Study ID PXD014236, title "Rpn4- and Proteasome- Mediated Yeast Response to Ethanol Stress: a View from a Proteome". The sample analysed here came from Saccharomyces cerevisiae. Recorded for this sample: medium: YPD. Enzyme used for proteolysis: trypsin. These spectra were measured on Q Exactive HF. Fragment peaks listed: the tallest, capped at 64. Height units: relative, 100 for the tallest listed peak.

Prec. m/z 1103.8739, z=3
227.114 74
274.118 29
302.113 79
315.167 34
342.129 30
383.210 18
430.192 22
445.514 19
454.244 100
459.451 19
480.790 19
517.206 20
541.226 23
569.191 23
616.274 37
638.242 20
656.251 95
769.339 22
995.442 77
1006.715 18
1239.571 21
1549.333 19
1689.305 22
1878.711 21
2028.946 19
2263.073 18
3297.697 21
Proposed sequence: DWTNVVVAYEPVWAIGTGLAATPEDAQDIHA
Confidence: 0.60
Fragment annotation: internal PVWA at 454.244; internal PEDAQD at 656.251; b2 at 302.113; y9 at 995.442; y2 at 227.114; b5 at 616.274; internal TNV at 315.167; internal PED at 342.129; a2 at 274.118; internal PEDAQ at 541.226; y7 at 769.339; b4 at 517.206; internal PVW at 383.210